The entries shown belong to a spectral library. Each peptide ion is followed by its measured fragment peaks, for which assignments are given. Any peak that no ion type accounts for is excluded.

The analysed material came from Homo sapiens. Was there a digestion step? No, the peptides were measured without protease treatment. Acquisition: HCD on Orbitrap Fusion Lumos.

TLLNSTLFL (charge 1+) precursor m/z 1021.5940
187.14 68 = a2
215.14 100 = b2
261.16 24 = y2-H2O
279.17 31 = y2
315.17 29 = int(LNS)
328.22 51 = b3
416.21 28 = int(LNST)
442.27 34 = b4
501.30 20 = a5
529.30 26 = b5
612.34 37 = b6-H2O
Posterior probability: 0.98

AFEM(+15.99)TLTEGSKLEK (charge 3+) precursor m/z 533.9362
120.08 91 = Imm-F
129.10 89 = y1-H2O
147.11 15 = y1
191.12 100 = a2
219.11 31 = b2
544.30 19 = y10-H2O++
626.82 24 = y11++
661.39 32 = y6
691.35 20 = y12++
691.85 22 = y12++ M+1
790.43 24 = y7
891.48 51 = y8
1105.61 22 = y10
Posterior probability: 0.99